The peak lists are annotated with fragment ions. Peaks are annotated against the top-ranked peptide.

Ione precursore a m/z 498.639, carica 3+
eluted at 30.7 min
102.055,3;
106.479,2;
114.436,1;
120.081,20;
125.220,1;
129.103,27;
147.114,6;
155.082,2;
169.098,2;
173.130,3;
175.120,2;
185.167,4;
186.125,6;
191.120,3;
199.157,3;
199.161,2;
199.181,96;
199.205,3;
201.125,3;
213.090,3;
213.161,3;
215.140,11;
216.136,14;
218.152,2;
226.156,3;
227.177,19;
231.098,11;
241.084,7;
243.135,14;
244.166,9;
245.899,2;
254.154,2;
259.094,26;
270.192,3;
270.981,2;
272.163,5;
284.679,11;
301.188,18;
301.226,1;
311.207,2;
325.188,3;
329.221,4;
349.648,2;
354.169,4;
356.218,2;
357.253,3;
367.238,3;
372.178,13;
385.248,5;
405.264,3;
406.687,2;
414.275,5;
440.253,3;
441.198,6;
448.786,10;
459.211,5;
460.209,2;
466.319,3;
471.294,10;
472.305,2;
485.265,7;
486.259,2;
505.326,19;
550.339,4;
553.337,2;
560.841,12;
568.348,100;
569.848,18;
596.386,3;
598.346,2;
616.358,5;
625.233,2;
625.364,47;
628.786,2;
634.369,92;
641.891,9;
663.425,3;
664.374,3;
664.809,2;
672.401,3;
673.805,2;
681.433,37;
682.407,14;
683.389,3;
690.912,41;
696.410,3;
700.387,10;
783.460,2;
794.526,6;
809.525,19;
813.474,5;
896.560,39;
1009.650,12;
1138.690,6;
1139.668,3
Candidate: unassigned
Observed mass: 1492.895 Da

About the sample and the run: The sample was obtained from Desulfofundulus sp. TPOSR. Sample conditions: strain: TPOSR (DSM 110707); genome: GCF_011393055.1; material: cells; treatment: lactate (20 mM) as electron donor; time: mid-exponential phase. Digest: trypsin. Acquisition details: instrument Orbitrap Exploris 480, fragmentation HCD.